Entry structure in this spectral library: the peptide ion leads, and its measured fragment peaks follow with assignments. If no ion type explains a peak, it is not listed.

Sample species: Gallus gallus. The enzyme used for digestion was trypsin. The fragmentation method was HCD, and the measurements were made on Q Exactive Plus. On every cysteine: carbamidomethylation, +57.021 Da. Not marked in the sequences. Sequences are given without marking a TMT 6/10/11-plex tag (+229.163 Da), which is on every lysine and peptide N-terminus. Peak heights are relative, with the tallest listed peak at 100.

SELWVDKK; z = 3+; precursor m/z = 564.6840
159.092 9 immonium W
230.170 100 tag ion
289.208 5 a1
317.203 9 b1
367.270 89 y2(2+)
376.275 70 y1
418.249 9 a2
424.787 8 y3(2+)
446.243 32 b2
474.322 7 y4(2+)
531.332 7 a3
558.675 6 precursor-H2O(3+)
559.327 29 b3
567.357 17 y5(2+)
623.902 16 y6(2+)
658.884 8 b7(2+)
688.415 11 y7(2+)
717.415 5 a4
733.531 8 y2
745.405 20 b4
844.469 10 b5
848.558 9 y3
947.624 6 y4
959.501 38 b6
How sure: confident, 99%

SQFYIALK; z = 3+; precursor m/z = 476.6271
101.071 10 immonium Q
120.080 100 immonium F
136.075 100 immonium Y
157.133 8 internal-IA-CO
185.128 3 internal-IA
230.169 47 tag ion
317.199 7 b1
359.247 3 y1-NH3
376.274 69 y1
417.265 4 a2
445.258 47 b2
489.357 43 y2
560.394 52 y3
564.334 17 a3
592.326 75 b3
673.482 9 y4
727.395 12 a4
755.390 39 b4
868.470 6 b5
How sure: confident, 99%

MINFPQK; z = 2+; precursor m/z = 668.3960
101.071 3 immonium Q
120.081 10 immonium F
230.169 100 tag ion
333.215 18 a1
361.209 51 b1
376.274 46 y1
446.297 8 a2
474.291 16 b2
504.329 5 y2
588.336 38 b3
601.385 78 y3
659.392 6 precursor-H2O(2+)
659.880 12 precursor-NH3(2+)
707.407 23 a4
735.405 32 b4
748.458 17 y4
862.498 20 y5
960.519 4 b6
975.576 13 y6
How sure: confident, 99%